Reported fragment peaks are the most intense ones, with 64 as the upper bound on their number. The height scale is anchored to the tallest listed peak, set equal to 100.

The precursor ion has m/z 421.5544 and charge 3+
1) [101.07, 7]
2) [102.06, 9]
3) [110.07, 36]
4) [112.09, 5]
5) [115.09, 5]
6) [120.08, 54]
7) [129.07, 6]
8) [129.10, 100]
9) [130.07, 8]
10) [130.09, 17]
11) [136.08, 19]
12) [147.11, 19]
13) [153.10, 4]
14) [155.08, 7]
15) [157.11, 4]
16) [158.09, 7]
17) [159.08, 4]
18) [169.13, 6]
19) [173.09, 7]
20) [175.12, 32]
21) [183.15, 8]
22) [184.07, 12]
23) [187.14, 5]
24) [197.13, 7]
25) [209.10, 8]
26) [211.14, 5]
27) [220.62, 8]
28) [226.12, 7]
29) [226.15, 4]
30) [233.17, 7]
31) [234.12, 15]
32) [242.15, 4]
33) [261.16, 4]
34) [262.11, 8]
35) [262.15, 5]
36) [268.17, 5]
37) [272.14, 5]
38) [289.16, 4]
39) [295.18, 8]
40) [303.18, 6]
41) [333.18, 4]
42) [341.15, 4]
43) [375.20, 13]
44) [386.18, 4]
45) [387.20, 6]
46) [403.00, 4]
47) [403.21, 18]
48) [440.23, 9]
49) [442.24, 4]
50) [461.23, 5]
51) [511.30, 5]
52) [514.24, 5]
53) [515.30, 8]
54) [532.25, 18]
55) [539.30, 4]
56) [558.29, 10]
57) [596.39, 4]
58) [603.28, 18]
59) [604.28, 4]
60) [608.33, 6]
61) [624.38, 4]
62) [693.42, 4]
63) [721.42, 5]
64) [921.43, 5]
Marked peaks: 175.12: y(1) +R | 289.16: y(2) +N | 403.21: y(3) +N | 532.25: y(4) +E | 603.28: y(5) +A | 375.20: b(3) +NFL | 157.11: y(1)-H2O | 158.09: y(1)-NH3 | 272.14: y(2)-NH3 | 386.18: y(3)-NH3 | 514.24: y(4)-H2O | 234.12: a(2) | 102.06: immonium E | 112.09: immonium R-NH3 | 120.08: immonium F
Likeliest peptide: NFLATLAENNR
Est. probability: 99%
Mods: none
Calculated monoisotopic mass: 1261.6415 Da
Mass error: -0.1 ppm
Intensity explained: 32%
From protein: ATP synthase subunit 5, mitochondrial (atp-5, Q9P602)
Position in protein: 112-122
Neutral mass: 1261.641 Da

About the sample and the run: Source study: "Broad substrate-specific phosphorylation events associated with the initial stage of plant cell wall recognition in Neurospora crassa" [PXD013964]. Sample source (organism): Neurospora crassa. Recorded for this sample: strain: FGSC 2489; genotype: wild type; medium: Vogel's salts, pre-grown on 2% sucrose; treatment: glucomannodextrins; dose: 2 mM; time: 2 minute; extract: IMAC phosphopeptide enrichment. The peptides result from digestion with trypsin. Tandem mass spectra were obtained on Q Exactive.